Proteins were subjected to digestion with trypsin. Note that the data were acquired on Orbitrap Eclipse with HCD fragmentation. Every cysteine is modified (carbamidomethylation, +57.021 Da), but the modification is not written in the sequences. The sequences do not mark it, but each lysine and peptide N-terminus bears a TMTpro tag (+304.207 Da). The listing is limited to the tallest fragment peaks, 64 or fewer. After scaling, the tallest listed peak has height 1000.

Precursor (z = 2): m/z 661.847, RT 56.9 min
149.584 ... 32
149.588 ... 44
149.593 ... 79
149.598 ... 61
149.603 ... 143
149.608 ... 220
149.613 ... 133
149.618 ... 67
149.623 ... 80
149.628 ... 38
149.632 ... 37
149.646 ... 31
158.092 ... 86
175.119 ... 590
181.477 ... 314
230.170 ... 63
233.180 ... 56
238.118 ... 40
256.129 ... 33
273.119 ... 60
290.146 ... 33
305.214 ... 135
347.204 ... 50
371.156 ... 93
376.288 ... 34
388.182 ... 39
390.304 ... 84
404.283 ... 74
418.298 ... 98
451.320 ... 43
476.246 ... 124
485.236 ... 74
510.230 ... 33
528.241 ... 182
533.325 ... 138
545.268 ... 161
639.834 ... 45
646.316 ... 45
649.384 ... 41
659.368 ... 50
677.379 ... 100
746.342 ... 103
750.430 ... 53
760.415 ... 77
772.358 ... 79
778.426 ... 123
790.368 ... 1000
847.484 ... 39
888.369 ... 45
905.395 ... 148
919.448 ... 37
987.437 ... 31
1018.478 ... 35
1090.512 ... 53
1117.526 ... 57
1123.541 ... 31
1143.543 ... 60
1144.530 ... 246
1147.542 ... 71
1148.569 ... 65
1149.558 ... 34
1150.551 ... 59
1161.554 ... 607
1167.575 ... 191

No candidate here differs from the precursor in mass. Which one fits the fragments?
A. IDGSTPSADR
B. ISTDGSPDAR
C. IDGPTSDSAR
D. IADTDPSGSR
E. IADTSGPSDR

A fits best. Per candidate, the matched b and y ions number 11 for A, 6 for B, 6 for C, 4 for D and 5 for E.

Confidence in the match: 0.99
Labelled peaks:
y1-17 158.092
y1 175.119
int(PSA-18) 238.118
int(PSA) 256.129
y2-17 273.119
y2 290.146
cleaved tag 305.214
int(PSAD) 371.156
a1 390.304
b1 418.298
y5-17 528.241
b2 533.325
y5 545.268
y6 646.316
a4 649.384
b4-18 659.368
b4 677.379
a5 750.430
b5-18 760.415
y8-18 772.358
b5 778.426
y8 790.368
y9-17 888.369
y9 905.395
b9 1148.569